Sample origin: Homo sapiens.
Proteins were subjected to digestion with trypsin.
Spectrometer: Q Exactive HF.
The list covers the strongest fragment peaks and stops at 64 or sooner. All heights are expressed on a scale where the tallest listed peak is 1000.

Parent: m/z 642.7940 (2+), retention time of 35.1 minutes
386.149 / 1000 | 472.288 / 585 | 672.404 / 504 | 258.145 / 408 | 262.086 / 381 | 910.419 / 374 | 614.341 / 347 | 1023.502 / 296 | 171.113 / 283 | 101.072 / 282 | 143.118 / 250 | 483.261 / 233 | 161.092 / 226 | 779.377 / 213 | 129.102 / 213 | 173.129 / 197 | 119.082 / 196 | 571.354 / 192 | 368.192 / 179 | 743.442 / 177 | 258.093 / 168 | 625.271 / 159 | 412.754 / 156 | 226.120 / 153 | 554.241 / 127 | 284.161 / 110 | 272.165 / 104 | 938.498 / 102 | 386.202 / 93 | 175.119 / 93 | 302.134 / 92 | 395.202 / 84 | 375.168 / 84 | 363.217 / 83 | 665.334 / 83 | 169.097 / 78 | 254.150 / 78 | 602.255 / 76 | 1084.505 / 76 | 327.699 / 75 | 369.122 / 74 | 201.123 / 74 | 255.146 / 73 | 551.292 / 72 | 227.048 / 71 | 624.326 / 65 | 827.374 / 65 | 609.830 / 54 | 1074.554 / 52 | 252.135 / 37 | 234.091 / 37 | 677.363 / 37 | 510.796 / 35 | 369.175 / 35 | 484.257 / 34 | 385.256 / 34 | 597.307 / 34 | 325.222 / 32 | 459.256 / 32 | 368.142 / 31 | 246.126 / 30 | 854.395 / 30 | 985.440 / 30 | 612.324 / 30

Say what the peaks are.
{"y1 +R": 175.119, "y3 +GY": 395.202, "y5 +GV": 551.292, "y6 +N": 665.334, "y7 +N": 779.377, "y8 +M": 910.419, "y9 +I": 1023.502, "b2 +TC[Carbamidomethyl]": 262.086, "b3 +I": 375.168, "a2": 234.091}

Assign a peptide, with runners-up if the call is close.
  TC[Carbamidomethyl]IMNNGVGYR [almost certain, 99%]

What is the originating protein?
Hepatocyte growth factor-like protein (MST1, P26927), residues 109 to 119.